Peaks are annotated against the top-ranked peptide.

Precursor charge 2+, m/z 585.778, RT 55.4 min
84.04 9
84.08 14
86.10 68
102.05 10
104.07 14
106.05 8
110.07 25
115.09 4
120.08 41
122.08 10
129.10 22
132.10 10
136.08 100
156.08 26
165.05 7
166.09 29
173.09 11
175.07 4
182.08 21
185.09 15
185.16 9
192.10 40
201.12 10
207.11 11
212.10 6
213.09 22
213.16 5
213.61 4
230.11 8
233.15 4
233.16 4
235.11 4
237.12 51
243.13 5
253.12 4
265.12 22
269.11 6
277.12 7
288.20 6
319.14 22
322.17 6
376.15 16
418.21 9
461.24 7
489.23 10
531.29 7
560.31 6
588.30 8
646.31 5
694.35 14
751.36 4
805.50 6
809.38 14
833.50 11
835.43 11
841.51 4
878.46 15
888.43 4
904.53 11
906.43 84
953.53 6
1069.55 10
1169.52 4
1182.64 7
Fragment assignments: 156.08 [y1] | 319.14 [y2] | 418.21 [y3] | 531.29 [y4] | 694.35 [y5] | 809.38 [y6] | 906.43 [y7] | 265.12 [b2] | 888.43 [y7-H2O] | 237.12 [a2] | 185.09 [internal PD-CO] | 185.16 [internal IV-CO] | 213.09 [internal PD] | 213.16 [internal IV] | 376.15 [internal PDY] | 489.23 [internal PDYI] | 588.30 [internal PDYIV] | 751.36 [internal PDYIVY] | 86.10 [immonium L/I] | 110.07 [immonium H] | 136.08 [immonium Y]
Peptide matches:
1) YTPDYIVYH - 0.99
Modified residues: none
Molecular formula: C57H75N11O16
Matched intensity: 55%
Cleavages seen: 7 of 8
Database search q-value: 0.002

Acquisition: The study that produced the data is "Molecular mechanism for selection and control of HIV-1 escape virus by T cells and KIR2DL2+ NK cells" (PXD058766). The study's record names Homo sapiens and Human immunodeficiency virus 1. The study examines how HLA-C*12:02-restricted CD8+ T cells select an HIV-1 Pol escape mutant (PolV472A) and how KIR2DL2+ NK cells recognise cells infected with it. HLA class I immunopeptidomes were profiled from CD4.221-C*12:02 cells infected with wild-type NL4-3 or the PolV472A mutant virus, each sample split into odd and even HPLC fraction pools. Experimental condition: strain: CD4.221-C*12:02; material: B lymphoblastoid cells; treatment: HIV-1 NL4-3 infection; genotype: virus wild type; time: 3 days post infection; extract: HLA class I peptides (W6/32 immunoprecipitation); fraction: odd fraction pool. Protease digestion: not performed. Data were collected on Q Exactive HF.